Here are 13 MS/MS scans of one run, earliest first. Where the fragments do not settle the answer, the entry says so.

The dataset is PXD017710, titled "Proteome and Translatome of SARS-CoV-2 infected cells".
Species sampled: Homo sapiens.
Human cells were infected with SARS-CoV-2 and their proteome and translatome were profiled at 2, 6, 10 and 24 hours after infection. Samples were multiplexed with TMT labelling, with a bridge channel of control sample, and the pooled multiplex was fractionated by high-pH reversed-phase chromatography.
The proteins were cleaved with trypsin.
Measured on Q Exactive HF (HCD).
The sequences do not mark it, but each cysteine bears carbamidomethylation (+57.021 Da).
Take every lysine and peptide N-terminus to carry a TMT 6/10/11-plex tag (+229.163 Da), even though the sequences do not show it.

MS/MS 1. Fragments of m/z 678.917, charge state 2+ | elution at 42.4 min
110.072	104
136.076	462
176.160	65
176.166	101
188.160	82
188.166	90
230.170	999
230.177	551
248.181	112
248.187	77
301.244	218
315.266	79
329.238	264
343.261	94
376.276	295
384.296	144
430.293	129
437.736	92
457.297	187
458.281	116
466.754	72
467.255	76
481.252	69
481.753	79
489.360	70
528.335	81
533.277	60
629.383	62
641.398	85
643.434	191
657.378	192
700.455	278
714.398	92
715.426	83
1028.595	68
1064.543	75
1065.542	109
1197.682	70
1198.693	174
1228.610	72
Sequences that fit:
1. VQAQ[Deamidated]GPGLK | 98%
Measured neutral mass: 1355.819 Da
Explained peaks:
230.170  tag ion
301.244  a1
329.238  b1
376.276  y1
457.297  b2
489.360  y2
528.335  b3
629.383  a4
643.434  y4
657.378  b4
700.455  y5
714.398  b5
1028.595  y8

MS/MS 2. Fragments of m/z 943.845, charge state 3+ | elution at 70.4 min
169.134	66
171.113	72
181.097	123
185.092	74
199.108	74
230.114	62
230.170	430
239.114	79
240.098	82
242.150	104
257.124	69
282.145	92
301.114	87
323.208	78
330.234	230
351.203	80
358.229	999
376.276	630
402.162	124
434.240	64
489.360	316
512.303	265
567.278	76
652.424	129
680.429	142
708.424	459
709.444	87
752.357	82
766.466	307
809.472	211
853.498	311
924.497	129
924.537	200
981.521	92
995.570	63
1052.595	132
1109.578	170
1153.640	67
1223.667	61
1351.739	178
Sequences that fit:
1. QPGPVTN[Deamidated]GQLQQPTTGAASGGYIK | 99%
Measured neutral mass: 2828.513 Da
Explained peaks:
171.113  int. PT-28
181.097  int. PT-18
199.108  int. PT
230.114  int. TGA
230.170  tag ion
242.150  int. QL
257.124  int. QQ
301.114  int. N[Deamidated]GQ
330.234  a1
351.203  int. PGPV
358.229  b1
376.276  y1
402.162  int. TN[Deamidated]GQ
489.360  y2
512.303  b3
567.278  int. PGPVTN[Deamidated]
652.424  y3
680.429  a5
708.424  b5
709.444  y4
766.466  y5
809.472  b6
853.498  y6
924.497  b7
924.537  y7
981.521  b8
995.570  y8
1052.595  y9
1109.578  b9
1153.640  y10
1351.739  y12

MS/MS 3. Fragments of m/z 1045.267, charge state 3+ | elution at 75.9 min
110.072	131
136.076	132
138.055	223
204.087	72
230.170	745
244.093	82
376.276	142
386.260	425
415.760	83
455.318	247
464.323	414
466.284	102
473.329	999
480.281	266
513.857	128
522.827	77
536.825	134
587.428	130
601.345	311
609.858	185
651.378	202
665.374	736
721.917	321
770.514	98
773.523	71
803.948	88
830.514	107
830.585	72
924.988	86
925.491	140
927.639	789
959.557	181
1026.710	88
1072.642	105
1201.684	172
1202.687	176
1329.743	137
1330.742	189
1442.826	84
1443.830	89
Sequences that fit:
1. KNEELEQLYQDQEVPKPK picked at isotope +2 | 99%
Measured neutral mass: 3132.779 Da (M+2 peak)
Explained peaks:
136.076  imm(Y)
230.170  tag ion
244.093  int. NE
376.276  y1
415.760  b3^2
455.318  y2-18
464.323  y4^2
473.329  y2
480.281  b4^2
513.857  y5^2
536.825  b5^2
587.428  b1
601.345  b6^2
665.374  b7^2
721.917  b8^2
830.514  b3
830.585  y3
924.988  b11^2
925.491  b11^2 13C
927.639  y4
959.557  b4
1026.710  y5
1072.642  b5
1201.684  b6
1202.687  b6 13C
1329.743  b7
1330.742  b7 13C
1442.826  b8
1443.830  b8 13C

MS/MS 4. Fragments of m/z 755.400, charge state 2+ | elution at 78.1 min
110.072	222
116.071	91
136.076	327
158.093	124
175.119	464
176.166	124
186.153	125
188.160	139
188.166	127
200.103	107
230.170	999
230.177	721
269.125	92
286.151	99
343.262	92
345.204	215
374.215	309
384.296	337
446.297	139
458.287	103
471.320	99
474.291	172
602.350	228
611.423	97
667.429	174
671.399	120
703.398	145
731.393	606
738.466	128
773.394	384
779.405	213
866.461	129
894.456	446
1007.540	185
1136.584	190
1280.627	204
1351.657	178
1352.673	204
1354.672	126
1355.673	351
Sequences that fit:
1. PFQEYLEAQR | 99%
Measured neutral mass: 1508.785 Da
Explained peaks:
136.076  imm(Y)
158.093  y1-17
175.119  y1
230.170  tag ion
286.151  y2-17
374.215  y3
446.297  a2
474.291  b2
602.350  b3
703.398  a4
731.393  b4
779.405  y6
866.461  a5
894.456  b5
1007.540  b6
1136.584  b7

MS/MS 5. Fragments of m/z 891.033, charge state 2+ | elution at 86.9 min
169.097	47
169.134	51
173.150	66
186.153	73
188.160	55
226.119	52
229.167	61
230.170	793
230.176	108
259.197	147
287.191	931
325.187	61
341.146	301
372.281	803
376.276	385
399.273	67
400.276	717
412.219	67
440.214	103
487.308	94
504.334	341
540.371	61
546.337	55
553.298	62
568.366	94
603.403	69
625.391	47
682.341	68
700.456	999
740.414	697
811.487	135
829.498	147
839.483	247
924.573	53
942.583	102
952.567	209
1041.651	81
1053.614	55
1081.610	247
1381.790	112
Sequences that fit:
1. GLPAGDVLEPVQK | 99%
Measured neutral mass: 1780.051 Da
Explained peaks:
169.097  int. PA
226.119  int. PAG
230.170  tag ion
259.197  a1
287.191  b1
325.187  int. PVQ
341.146  int. PAGD
372.281  a2
376.276  y1
400.276  b2
440.214  int. PAGDV
487.308  y2-17
504.334  y2
540.371  a4
553.298  int. PAGDVL
568.366  b4
603.403  y3
625.391  b5
700.456  y4
740.414  b6
811.487  y5-18
829.498  y5
839.483  b7
924.573  y6-18
942.583  y6
952.567  b8
1041.651  y7
1053.614  a9
1081.610  b9
1381.790  y11

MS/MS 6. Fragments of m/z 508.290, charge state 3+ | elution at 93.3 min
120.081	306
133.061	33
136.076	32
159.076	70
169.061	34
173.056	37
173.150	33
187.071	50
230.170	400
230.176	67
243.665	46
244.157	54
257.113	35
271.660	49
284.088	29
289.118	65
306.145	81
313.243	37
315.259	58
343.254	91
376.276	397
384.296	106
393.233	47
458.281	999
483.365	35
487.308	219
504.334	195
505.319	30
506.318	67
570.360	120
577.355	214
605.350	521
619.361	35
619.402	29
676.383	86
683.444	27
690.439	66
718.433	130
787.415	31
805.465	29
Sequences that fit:
1. LDFLEGDQK | 99%
Measured neutral mass: 1521.848 Da
Explained peaks:
120.081  imm(F)
159.076  int. EG-28
169.061  int. EG-18
173.056  int. GD
187.071  int. EG
230.170  tag ion
244.157  y2-17^2
315.259  a1
343.254  b1
376.276  y1
458.281  b2
487.308  y2-17
504.334  y2
577.355  a3
605.350  b3
619.361  y3
676.383  y4
690.439  a4
718.433  b4
787.415  y5-18

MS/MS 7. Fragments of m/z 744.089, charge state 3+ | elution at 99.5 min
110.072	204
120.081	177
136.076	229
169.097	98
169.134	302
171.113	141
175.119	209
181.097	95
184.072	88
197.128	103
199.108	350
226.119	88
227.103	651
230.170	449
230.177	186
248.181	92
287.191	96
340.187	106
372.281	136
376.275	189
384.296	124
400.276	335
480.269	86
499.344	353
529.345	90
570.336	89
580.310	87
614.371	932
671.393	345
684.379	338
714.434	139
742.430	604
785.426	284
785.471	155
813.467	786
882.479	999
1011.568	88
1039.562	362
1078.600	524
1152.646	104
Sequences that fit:
1. GIVN[Deamidated]GAAPELPVPTGGPAVGAR | 99%
Measured neutral mass: 2229.245 Da
Explained peaks:
169.097  int. AP
169.134  int. PV-28
171.113  int. AV
175.119  y1
181.097  int. PT-18
197.128  int. PV
199.108  int. PT
226.119  int. GPA
227.103  int. PE
230.170  tag ion
287.191  b1
340.187  int. PEL
372.281  a2
400.276  b2
499.344  b3
570.336  y6
614.371  b4
671.393  b5
684.379  y8
714.434  a6
742.430  b6
785.426  y9
785.471  a7
813.467  b7
882.479  y10
1011.568  a9
1039.562  b9
1078.600  y12
1152.646  b10

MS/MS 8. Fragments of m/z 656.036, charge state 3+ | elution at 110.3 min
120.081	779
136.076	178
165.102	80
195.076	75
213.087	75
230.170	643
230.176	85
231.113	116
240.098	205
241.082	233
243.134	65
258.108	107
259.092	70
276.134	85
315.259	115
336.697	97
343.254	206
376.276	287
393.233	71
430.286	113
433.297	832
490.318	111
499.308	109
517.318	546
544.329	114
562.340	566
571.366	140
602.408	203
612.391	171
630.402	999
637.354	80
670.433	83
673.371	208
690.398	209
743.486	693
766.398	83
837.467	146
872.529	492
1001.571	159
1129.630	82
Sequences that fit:
1. ISSLLEEQFQQ[Deamidated]GK | 99%
Measured neutral mass: 1965.086 Da
Explained peaks:
120.081  imm(F)
230.170  tag ion
240.098  int. EQ-18
241.082  int. EE-18
243.134  int. LE
258.108  int. EQ
259.092  int. EE
276.134  int. QF
315.259  a1
343.254  b1
376.276  y1
430.286  b2
433.297  y2
499.308  b3-18
517.318  b3
544.329  y3-18
562.340  y3
602.408  a4
612.391  b4-18
630.402  b4
673.371  y4-17
690.398  y4
743.486  b5
837.467  y5
872.529  b6
1001.571  b7
1129.630  b8

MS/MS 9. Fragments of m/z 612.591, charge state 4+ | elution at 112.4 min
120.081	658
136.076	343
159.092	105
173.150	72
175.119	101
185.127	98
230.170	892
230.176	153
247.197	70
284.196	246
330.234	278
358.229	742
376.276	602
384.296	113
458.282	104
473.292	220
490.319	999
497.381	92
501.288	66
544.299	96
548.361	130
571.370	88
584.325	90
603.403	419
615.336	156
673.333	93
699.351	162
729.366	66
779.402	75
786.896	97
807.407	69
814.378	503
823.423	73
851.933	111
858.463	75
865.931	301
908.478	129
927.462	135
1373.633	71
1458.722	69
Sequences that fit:
1. QPEDDLFDRLNTGILNK picked at isotope +1 | 99%
Measured neutral mass: 2446.335 Da (M+1 peak)
Explained peaks:
120.081  imm(F)
230.170  tag ion
284.196  int. GIL
330.234  a1
358.229  b1
376.276  y1
473.292  y2-17
490.319  y2
584.325  b3
603.403  y3
673.333  b9^2
699.351  b4
786.896  b11^2
814.378  b5
865.931  b13^2
927.462  b6

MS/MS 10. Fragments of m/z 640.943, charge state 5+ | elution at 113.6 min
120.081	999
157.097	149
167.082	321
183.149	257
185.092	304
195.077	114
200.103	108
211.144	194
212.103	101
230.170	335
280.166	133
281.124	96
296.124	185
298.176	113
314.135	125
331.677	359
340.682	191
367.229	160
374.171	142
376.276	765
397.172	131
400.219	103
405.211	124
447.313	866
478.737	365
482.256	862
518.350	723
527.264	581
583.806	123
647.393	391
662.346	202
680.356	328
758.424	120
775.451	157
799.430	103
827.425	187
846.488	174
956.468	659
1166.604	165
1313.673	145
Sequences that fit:
1. HDPTFEPLFPSETTLNPSLAQEAAK picked at isotope +2 | 99%
Measured neutral mass: 3199.679 Da (M+2 peak)
Explained peaks:
120.081  imm(F)
157.097  int. PS-28
167.082  int. PS-18
183.149  int. PL-28
185.092  int. PS
200.103  int. AQ
211.144  int. PL
212.103  int. NP
230.170  tag ion
280.166  int. PSL-18
296.124  int. DPT-18
298.176  int. PSL
314.135  int. DPT
331.677  b4-18^2
340.682  b4^2
367.229  b1
374.171  int. FEP
376.276  y1
400.219  int. SLAQ
405.211  b5-18^2
447.313  y2
478.737  b6^2
482.256  b2
518.350  y3
527.264  b7^2
583.806  b8^2
647.393  y4
662.346  b4-18
680.356  b4
758.424  y5-17
775.451  y5
799.430  a5
827.425  b5
846.488  y6
956.468  b6
1166.604  b8
1313.673  b9

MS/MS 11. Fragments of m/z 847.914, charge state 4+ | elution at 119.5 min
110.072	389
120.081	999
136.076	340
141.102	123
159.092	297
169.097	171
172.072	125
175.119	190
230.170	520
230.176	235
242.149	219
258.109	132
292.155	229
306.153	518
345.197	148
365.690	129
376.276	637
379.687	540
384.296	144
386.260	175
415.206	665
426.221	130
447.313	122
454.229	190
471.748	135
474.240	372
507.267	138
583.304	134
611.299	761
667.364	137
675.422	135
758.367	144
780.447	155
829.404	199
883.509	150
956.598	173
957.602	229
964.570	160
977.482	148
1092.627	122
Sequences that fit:
1. DEHFAIAADSEAEQDSWYQALLQLHNR picked at isotope +2 | 99%
Measured neutral mass: 3387.627 Da (M+2 peak)
Explained peaks:
110.072  imm(H)
120.081  imm(F)
136.076  imm(Y)
159.092  imm(W)
175.119  y1
230.170  tag ion
242.149  int. LQ
258.109  int. EQ
306.153  b3^2
345.197  b1
379.687  b4^2
415.206  b5^2
426.221  y3
471.748  b6^2
474.240  b2
507.267  b7^2
583.304  a3
611.299  b3
667.364  y5
758.367  b4
780.447  y6
829.404  b5
964.570  y8
977.482  y16-18^2
1092.627  y9

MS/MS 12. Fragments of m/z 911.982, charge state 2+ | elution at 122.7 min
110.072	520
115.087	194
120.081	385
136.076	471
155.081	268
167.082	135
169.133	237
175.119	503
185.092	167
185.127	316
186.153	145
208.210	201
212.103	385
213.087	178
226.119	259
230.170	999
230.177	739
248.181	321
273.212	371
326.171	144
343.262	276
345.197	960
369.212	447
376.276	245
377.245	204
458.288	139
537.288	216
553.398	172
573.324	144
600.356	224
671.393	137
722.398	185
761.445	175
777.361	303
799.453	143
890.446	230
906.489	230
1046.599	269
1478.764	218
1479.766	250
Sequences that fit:
1. N[Deamidated]GYPDLIVGAFGVDR | 55%
Measured neutral mass: 1821.949 Da
Explained peaks:
120.081  imm(F)
136.076  imm(Y)
175.119  y1
230.170  tag ion
326.171  int. PDL
345.197  b1
537.288  a3
777.361  b5
890.446  b6
1046.599  y10
1478.764  y14
1479.766  y14 13C

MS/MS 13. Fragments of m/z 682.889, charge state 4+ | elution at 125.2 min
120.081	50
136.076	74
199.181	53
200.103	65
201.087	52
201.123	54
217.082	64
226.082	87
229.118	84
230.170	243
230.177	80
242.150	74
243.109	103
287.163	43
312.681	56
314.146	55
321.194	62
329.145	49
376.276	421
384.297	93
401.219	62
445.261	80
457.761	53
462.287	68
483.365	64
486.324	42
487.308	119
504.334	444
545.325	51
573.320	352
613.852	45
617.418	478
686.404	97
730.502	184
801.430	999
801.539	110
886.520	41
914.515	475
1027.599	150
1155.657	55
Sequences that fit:
1. TNQIDLLQAEISENQAIIQK picked at isotope +1 | 98%
Measured neutral mass: 2727.527 Da (M+1 peak)
Explained peaks:
200.103  int. QA
201.087  int. AE
201.123  int. IS
217.082  int. SE
229.118  int. ID
230.170  tag ion
242.150  int. QI
243.109  int. NQ
314.146  int. NQA
329.145  int. QAE
376.276  y1
445.261  b2
486.324  y2-18
487.308  y2-17
504.334  y2
545.325  a3
573.320  b3
617.418  y3
686.404  b4
730.502  y4
801.430  b5
801.539  y5
886.520  a6
914.515  b6
1027.599  b7
1155.657  b8